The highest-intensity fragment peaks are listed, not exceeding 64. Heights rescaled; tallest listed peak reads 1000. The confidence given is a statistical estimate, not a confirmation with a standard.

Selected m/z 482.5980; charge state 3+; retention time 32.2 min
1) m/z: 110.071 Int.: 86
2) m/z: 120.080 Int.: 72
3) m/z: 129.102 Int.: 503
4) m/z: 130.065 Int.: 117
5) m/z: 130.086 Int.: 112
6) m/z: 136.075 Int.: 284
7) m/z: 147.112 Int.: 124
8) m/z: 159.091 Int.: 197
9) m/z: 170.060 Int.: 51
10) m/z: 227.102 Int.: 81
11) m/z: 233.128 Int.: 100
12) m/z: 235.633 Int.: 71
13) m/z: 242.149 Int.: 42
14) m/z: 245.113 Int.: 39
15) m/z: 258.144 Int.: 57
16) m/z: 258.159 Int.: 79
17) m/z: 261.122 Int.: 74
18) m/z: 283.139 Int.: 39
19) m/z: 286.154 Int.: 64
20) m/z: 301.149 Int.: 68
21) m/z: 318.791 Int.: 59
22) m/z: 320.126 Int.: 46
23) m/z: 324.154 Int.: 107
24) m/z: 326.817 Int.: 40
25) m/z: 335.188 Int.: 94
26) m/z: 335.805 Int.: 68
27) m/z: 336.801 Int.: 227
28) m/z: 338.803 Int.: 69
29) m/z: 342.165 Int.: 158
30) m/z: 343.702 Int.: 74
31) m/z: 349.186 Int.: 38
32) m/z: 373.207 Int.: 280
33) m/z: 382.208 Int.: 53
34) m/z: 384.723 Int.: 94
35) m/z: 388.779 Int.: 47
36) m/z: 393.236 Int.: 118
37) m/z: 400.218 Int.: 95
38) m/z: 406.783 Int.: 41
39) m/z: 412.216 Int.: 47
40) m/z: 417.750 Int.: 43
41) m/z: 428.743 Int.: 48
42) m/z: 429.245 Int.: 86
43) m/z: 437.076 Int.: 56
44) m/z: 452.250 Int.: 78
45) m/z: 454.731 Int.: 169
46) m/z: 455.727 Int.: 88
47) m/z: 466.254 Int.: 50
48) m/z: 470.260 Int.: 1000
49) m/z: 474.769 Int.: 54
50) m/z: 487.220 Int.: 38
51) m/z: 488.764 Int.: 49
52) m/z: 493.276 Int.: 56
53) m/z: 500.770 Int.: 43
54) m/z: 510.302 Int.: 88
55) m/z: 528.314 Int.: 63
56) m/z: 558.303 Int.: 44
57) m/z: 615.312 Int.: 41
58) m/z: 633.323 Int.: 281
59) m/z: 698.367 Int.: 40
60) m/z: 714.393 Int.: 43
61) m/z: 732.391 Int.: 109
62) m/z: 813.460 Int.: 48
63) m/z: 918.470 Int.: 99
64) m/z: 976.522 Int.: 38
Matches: {"KGDKVWVYPPEK": "confident"}
Modified residues: none
Chemical formula: C69H104N16O18
Precursor error: +0.5 ppm
Bonds covered: 8 of 11
Source protein: Hemopexin (HPX, P02790)
Location: 112-123
Observed mass: 1444.772 Da
Interpreted peaks:
ion	m/z
y4	470.260
y1-H2O	129.102
imm(Y)	136.075
y5	633.323
y3	373.207
imm(W)	159.091
y1	147.112
y1-NH3	130.086
y6	732.391
int(PPE)	324.154
int(YP-CO)	233.128
y7	918.470
int(GDKV)	400.218
b5-H2O	510.302
b4	429.245
int(PE)	227.102
int(VW-CO)	258.159
y4-H2O	452.250
int(YP)	261.122
y4^2+	235.633
b3	301.149
int(VW)	286.154
b5	528.314
y2-H2O	258.144
b8^2+	488.764
b7	813.460
b4-NH3	412.216
b6	714.393
y5-H2O	615.312
b3-H2O	283.139
int(YPPE)	487.220
b8	976.522
b6-NH3^2+	349.186

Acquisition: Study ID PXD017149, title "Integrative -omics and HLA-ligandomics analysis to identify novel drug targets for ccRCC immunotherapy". Sampled organism(s): Homo sapiens. HLA class I (W6/32) and class II (Tü39, L243) peptide complexes immunoaffinity purified from tissue; peptides analysed by reversed-phase nanoLC-MS/MS on LTQ Orbitrap, five technical replicates per sample; Proteome Discoverer search, unspecific cleavage, 5% FDR. Recorded for this sample: material: tumor tissue; clinical group: clear cell renal cell carcinoma; extract: HLA class II peptides (Tü39 and L243 immunoprecipitation). Note that the peptides were measured with no protease digestion. The fragmentation method was HCD, and the measurements were made on LTQ Orbitrap.